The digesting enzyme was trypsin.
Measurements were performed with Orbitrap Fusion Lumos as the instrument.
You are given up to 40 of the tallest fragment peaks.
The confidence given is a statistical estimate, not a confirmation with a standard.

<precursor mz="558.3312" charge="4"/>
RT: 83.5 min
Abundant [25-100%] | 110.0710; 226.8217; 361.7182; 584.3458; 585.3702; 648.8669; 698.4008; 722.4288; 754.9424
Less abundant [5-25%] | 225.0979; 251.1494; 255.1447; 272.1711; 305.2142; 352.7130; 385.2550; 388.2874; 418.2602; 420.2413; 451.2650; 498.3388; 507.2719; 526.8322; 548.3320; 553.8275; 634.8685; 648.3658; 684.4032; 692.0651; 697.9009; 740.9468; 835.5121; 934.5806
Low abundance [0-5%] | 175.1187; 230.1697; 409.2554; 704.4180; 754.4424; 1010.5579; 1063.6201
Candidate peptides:
1. [+304.2071]-DSLK[+304.2071]DEVLHSLLPR, 99%
Mods: a TMTpro tag on the N-terminus and a TMTpro tag on K4; Formula: C87[13C]14H170N22[15N]4O29; Calculated monoisotopic mass: 2229.2978 Da; Matched intensity: 85%; Bond coverage: 12 of 13; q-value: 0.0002
Interpreted peaks: 110.0710 -> imm H, 175.1187 -> y(1), 225.0979 -> internal-HS, 251.1494 -> internal-LH, 255.1447 -> y(2)-NH3, 272.1711 -> y(2), 305.2142 -> tag ion, 352.7130 -> y(6)-H2O++, 361.7182 -> y(6)++, 385.2550 -> y(3), 409.2554 -> y(7)-H2O++, 418.2602 -> y(7)++, 420.2413 -> b(1), 451.2650 -> internal-LHSL, 498.3388 -> y(4), 507.2719 -> b(2), 526.8322 -> b(4)++, 548.3320 -> internal-K[+304.2071]D, 553.8275 -> prec-H2O++++, 584.3458 -> b(5)++, 585.3702 -> y(5), 648.8669 -> b(6)++, 698.4008 -> b(7)++, 704.4180 -> y(6)-H2O, 722.4288 -> y(6), 754.9424 -> b(8)++, 835.5121 -> y(7), 934.5806 -> y(8), 1063.6201 -> y(9)